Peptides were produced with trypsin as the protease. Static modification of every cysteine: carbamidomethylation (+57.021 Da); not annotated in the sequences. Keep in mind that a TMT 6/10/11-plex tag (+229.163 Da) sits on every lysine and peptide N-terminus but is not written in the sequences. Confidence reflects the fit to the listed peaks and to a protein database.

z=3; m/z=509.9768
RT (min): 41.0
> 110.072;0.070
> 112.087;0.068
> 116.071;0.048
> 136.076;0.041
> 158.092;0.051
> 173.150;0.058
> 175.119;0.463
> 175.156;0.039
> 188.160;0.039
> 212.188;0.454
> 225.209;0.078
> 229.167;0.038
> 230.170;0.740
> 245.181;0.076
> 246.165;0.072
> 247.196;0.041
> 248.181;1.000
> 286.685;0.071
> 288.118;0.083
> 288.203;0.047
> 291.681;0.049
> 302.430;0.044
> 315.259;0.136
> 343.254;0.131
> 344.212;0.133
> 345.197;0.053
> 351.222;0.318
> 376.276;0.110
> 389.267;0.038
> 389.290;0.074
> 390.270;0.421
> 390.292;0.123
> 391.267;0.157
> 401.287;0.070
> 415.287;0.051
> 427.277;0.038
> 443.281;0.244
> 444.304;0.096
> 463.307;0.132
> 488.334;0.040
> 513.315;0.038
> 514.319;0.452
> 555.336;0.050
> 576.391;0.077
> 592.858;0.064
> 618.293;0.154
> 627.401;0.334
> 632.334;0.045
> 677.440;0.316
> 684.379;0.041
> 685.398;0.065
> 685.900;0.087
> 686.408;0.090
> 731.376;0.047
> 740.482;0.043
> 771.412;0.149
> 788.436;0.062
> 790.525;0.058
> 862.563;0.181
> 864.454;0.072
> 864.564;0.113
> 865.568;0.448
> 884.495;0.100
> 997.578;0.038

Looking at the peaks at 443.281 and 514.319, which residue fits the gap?
For a gap of 71.038, the match is alanine (A), with residue mass 71.037.

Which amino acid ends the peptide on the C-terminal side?
Arginine [R].

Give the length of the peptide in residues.
Its length is 11 residues.

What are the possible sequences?
NVALLSEQIRR 99%

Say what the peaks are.
112.09 imm R-17, 158.09 y1-17, 175.12 y1, 230.17 tag ion, 286.69 y4(2+), 344.21 b1, 415.29 a2, 427.28 y3-17, 443.28 b2, 444.30 y3, 514.32 b3, 555.34 y4-17, 592.86 y10(2+), 627.40 b4, 684.38 y5-17, 740.48 b5, 771.41 y6-17, 788.44 y6, 884.50 y7-17, 997.58 y8-17

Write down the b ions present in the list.
b1, b2, b3, b4 and b5.

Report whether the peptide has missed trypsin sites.
Cleavage was missed after R10, for a total of 1.

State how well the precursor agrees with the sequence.
The error is -0.6 ppm relative to the theoretical m/z of 509.9771.